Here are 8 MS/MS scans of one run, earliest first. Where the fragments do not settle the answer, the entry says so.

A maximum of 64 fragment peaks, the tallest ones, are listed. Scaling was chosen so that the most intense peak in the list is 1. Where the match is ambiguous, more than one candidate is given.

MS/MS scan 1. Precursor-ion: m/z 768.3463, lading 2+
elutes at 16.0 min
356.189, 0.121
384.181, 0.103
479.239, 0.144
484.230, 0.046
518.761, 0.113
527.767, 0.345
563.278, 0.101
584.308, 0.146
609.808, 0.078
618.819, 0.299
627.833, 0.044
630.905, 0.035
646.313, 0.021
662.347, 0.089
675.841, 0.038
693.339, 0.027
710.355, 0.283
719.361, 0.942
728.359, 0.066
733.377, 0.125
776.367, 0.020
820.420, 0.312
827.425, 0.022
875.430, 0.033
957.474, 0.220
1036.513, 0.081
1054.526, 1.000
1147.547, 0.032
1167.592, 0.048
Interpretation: SNS(+79.97)LPHSAVSNAGSK
How sure: high, 90%
Competing matches: S(+79.97)NSLPHSAVSNAGSK - very low, 10%
Formula: C59H99N20O26P
Bonds covered: 7 of 14
Stretches of unproven order: S1-S3, S10-K15
Fragment matches (top candidate): 479.239 y10 2+ | 518.761 y11-H2O 2+ | 527.767 y11 2+ | 563.278 y6 | 584.308 y12 2+ | 618.819 y13-H3PO4 2+ | 662.347 y7 | 675.841 y14-H3PO4 2+ | 719.361 prec-H3PO4 2+ | 733.377 y8 | 776.367 b8-H3PO4 | 820.420 y9 | 875.430 b9-H3PO4 | 957.474 y10 | 1036.513 y11-H2O | 1054.526 y11 | 1147.547 b12-H3PO4

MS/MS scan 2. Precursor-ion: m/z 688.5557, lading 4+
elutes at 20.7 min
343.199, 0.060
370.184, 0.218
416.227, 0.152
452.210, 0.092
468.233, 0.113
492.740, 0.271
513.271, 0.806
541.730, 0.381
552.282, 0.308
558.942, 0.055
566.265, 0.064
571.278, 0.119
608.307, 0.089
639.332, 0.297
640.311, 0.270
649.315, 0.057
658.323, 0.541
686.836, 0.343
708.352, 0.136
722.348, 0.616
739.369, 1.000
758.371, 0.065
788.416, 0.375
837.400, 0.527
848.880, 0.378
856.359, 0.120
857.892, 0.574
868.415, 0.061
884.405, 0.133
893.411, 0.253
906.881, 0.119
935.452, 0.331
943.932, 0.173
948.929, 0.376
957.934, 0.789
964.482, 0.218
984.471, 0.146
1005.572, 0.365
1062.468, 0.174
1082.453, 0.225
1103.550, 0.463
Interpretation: RREEGPPPPSPDGASS(+79.97)DAEPEPPSGR
How sure: low, 45%
Competing matches: RREEGPPPPSPDGAS(+79.97)SDAEPEPPSGR - low, 45%
Fragment matches (top candidate): 370.184 y7 2+ | 416.227 y4 | 513.271 y5 | 552.282 b10 2+ | 649.315 b12-H2O 2+ | 658.323 b12 2+ | 686.836 b13 2+ | 708.352 b6-NH3 | 722.348 b14 2+ | 739.369 y7 | 857.892 b17-H3PO4 2+ | 868.415 y8 | 893.411 b18-H3PO4 2+ | 906.881 b17 2+ | 957.934 b19-H3PO4 2+ | 1062.468 y21 2+ | 1082.453 y22-NH3 2+ | 1103.550 b10

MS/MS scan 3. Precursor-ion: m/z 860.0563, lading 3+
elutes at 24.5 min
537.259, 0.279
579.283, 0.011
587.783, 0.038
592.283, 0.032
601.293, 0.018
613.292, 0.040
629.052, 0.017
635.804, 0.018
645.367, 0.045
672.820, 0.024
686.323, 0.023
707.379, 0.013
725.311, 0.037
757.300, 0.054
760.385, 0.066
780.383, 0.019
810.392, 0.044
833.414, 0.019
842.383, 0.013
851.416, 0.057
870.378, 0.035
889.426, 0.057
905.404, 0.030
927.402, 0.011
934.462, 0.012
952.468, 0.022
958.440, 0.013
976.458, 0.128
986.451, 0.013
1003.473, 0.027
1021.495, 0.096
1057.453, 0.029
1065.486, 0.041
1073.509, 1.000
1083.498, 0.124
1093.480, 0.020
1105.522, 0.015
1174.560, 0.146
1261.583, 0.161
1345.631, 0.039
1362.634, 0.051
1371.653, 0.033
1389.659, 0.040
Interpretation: APKPPTDGSTS(+79.97)PTSTPSEDQEALGK
How sure: high, 95%
Formula: C104H169N28O46P
Bonds covered: 10 of 24
Stretches of unproven order: A1-D7, G8-S9, S11-P12, D19-K25
Fragment matches: 537.259 y10 2+ | 587.783 y11 2+ | 672.820 y13-H2O 2+ | 707.379 b7 | 760.385 y7 | 833.414 b9-H2O | 851.416 b9 | 889.426 y8 | 927.402 y18-H2O 2+ | 934.462 b10-H2O | 952.468 b10 | 958.440 y9-H2O | 976.458 y9 | 1021.495 b11-H3PO4 | 1073.509 y10 | 1174.560 y11 | 1261.583 y12 | 1362.634 y13

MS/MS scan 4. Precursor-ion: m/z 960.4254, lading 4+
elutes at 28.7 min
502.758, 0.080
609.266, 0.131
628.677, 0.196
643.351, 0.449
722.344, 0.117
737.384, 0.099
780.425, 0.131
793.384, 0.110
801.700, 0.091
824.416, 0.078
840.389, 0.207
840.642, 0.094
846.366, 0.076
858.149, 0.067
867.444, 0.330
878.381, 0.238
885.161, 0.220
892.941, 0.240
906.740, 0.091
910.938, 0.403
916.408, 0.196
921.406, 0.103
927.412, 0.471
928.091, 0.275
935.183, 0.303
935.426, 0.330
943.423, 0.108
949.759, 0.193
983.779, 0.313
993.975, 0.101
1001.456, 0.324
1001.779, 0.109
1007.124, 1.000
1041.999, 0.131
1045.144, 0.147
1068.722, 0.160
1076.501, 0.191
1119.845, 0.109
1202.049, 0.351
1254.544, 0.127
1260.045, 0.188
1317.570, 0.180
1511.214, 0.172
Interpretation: ADQS(+79.97)PQIATTLDDC(+57.02)QQSDHSSPVSSVHSHPGQSVR
How sure: high, 90%
Formula: C152H241N50O63PS
Bonds covered: 12 of 34
Stretches of unproven order: A1-S4, P5-I7, A8-T9, T10-L11, C14-Q16, S17-D18, P22-V26, S28-H29, P30-R35
Fragment matches: 502.758 y9 2+ | 609.266 b6-H3PO4 | 643.351 y6 | 722.344 b7-H3PO4 | 737.384 y14 2+ | 793.384 b8-H3PO4 | 801.700 y22 3+ | 824.416 y16 2+ | 867.444 y8 | 878.381 y24 3+ | 892.941 y17 2+ | 949.759 y26 3+ | 993.975 y19 2+ | 1007.124 y28 3+ | 1119.845 y31 3+ | 1202.049 y22 2+

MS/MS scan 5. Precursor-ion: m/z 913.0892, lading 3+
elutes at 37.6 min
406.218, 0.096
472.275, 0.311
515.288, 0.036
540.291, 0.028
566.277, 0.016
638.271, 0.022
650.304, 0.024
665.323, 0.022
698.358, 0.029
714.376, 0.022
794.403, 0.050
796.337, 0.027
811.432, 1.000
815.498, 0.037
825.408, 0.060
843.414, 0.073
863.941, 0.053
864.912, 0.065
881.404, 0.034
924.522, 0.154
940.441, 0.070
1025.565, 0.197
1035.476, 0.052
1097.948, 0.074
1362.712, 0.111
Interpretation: GQVSQETLSEEASS(+79.97)QATLPNQPVEK
How sure: low, 40%
Competing matches: GQVSQETLSEEAS(+79.97)SQATLPNQPVEK - very low, 30%; GQVSQETLS(+79.97)EEASSQATLPNQPVEK - very low, 10%; none of these - very low, 20%
Fragment matches (top candidate): 406.218 y7 2+ | 472.275 y4 | 540.291 y10-NH3 2+ | 665.323 PNQPVE internal | 714.376 y6 | 794.403 y7-NH3 | 811.432 y7 | 825.408 b8-H2O | 843.414 b8 | 924.522 y8 | 1025.565 y9

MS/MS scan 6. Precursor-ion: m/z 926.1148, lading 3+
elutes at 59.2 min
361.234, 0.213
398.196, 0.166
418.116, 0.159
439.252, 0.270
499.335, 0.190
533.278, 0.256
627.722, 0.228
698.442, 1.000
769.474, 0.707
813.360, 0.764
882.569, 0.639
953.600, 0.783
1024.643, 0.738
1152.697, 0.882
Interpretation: EEVLS(+79.97)ESEAENQQAGAAALAPEIVIK
How sure: very low, 35%
Competing matches: EEVLSES(+79.97)EAENQQAGAAALAPEIVIK - very low, 25%; none of these - low, 40%
Fragment matches (top candidate): 439.252 PEIV internal | 698.442 y6 | 769.474 y7 | 882.569 y8 | 953.600 y9 | 1024.643 y10 | 1152.697 y12

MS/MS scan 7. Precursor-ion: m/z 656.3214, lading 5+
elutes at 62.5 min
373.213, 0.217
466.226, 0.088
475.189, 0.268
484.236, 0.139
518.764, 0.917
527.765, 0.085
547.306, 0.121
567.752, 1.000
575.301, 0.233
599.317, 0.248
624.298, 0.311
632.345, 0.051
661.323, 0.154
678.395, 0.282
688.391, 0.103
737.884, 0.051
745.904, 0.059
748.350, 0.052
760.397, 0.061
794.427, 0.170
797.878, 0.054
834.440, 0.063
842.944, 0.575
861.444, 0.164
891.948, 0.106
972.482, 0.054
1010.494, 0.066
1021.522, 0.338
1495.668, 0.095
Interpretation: INHTVILDDPFDDPPDLLIPDRS(+79.97)PEPTR
How sure: high, 90%
Formula: C142H222N37O50P
Bonds covered: 7 of 27
Stretches of unproven order: I1-I6, L7-D9, P10-D13, P14-L18, P20-S23, P24-E25, P26-R28
Fragment matches: 373.213 y3 | 518.764 y9-H3PO4 2+ | 547.306 b5-H2O | 567.752 y9 2+ | 575.301 y10-H3PO4 2+ | 599.317 y5 | 624.298 y10 2+ | 678.395 b6 | 688.391 y12-H3PO4 2+ | 745.904 y13-H3PO4 2+ | 748.350 b13 2+ | 794.427 y14-H3PO4 2+ | 842.944 y15-H3PO4 2+ | 891.948 y15 2+ | 1021.522 b9

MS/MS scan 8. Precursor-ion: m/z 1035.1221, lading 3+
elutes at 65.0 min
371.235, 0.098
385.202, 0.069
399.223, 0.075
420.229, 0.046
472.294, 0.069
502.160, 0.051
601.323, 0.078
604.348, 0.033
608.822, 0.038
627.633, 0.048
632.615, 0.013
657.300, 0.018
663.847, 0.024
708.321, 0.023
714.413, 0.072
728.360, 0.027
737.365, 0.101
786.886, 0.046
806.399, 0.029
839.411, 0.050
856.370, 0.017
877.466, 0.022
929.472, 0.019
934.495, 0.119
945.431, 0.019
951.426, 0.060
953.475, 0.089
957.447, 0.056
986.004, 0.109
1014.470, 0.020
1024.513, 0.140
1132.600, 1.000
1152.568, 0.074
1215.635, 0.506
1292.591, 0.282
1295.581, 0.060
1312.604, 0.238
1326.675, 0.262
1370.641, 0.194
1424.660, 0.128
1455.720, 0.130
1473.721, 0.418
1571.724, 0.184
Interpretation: GPS(+79.97)PTPEDVSMKEENLC(+57.02)QAFSDALLC(+57.02)K
How sure: moderate, 65%
Competing matches: GPSPT(+79.97)PEDVSMKEENLC(+57.02)QAFSDALLC(+57.02)K - very low, 25%
Fragment matches (top candidate): 420.229 y3 | 604.348 y5 | 806.399 y7 | 953.475 y8 | 1024.513 y9 | 1152.568 y10 | 1292.591 y22 2+ | 1295.581 y11-NH3 | 1312.604 y11

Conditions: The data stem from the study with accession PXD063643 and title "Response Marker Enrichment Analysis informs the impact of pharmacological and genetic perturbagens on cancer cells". Material from Homo sapiens was analysed. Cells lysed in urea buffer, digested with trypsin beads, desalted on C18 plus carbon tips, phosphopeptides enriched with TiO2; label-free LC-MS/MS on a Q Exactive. Recorded for this sample: strain: P31/FUJ; material: acute myeloid leukaemia cell line cells; health: acute myeloid leukaemia; treatment: cytarabine; dose: 2 µM; time: 6 h; extract: phosphopeptide enrichment (TiO2). The digestion used trypsin. Instrument | Q Exactive.